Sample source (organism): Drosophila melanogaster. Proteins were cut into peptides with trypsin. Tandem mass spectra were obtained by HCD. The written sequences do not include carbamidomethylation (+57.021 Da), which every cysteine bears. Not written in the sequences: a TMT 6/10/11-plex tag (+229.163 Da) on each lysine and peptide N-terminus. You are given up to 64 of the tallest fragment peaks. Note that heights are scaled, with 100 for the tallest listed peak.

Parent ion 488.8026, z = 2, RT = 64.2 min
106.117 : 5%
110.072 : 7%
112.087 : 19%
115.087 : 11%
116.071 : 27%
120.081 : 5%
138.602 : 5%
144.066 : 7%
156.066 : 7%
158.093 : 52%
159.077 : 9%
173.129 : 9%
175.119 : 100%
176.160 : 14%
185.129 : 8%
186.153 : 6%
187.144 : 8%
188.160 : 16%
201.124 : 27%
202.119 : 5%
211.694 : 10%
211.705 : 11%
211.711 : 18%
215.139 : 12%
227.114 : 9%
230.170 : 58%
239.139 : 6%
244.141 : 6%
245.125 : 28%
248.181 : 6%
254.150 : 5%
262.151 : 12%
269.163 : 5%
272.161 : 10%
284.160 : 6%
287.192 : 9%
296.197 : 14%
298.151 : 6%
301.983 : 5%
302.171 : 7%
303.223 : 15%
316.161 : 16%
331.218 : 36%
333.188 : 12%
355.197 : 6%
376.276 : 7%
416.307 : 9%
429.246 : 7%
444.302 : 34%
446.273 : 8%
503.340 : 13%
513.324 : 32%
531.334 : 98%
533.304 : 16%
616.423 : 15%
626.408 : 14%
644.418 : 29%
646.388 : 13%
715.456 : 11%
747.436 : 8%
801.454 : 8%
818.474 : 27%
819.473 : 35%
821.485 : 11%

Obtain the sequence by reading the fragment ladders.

The 2+ precursor at m/z 488.8026 corresponds to a neutral mass of 975.591 Da.

y ions read from the C-terminal end; the starting point is water plus a proton (19.018):
y1 175.119: +156.101 = R
y2 262.151: +87.032 = S
y3 333.188: +71.037 = A
y4 446.273: +113.085 = L/I
y5 533.304: +87.031 = S
y6 646.388: +113.084 = L/I
Step from the last y ion to MH+: 330.21 = T with the terminal +229.16

b fragments, read from the N-terminus, starting with one proton (1.007):
b1 331.218: +330.211 = T with the terminal +229.16
b2 444.302: +113.084 = L/I
b3 531.334: +87.032 = S
b4 644.418: +113.084 = L/I
b5 715.456: +71.038 = A
From the final b ion to the whole peptide (MH+ minus water): 243.13 = possibly R + S (order not shown)

Answer: the peptide is TLSLASR, with calculated mass 975.592 Da. The steps do not tell L from I, so the letters chosen there are not shown by the ladders.

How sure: 0.99
Annotation:
- y1, 175.119
- b3, 531.334
- intact tag, 230.170
- y1-NH3, 158.093
- b1, 331.218
- b2, 444.302
- b3-H2O, 513.324
- b4, 644.418
- y2-NH3, 245.125
- internal LS, 201.124
- imm R-NH3, 112.087
- y5, 533.304
- y3-NH3, 316.161
- a1, 303.223
- a4, 616.423
- b4-H2O, 626.408
- y6, 646.388
- a3, 503.340
- y2, 262.151
- y3, 333.188
- b5, 715.456
- internal SLA, 272.161
- internal LS-CO, 173.129
- internal AS, 159.077
- a2, 416.307
- internal LA, 185.129
- y4, 446.273
- y4-NH3, 429.246
- y2-H2O, 244.141
- internal SLA-H2O, 254.150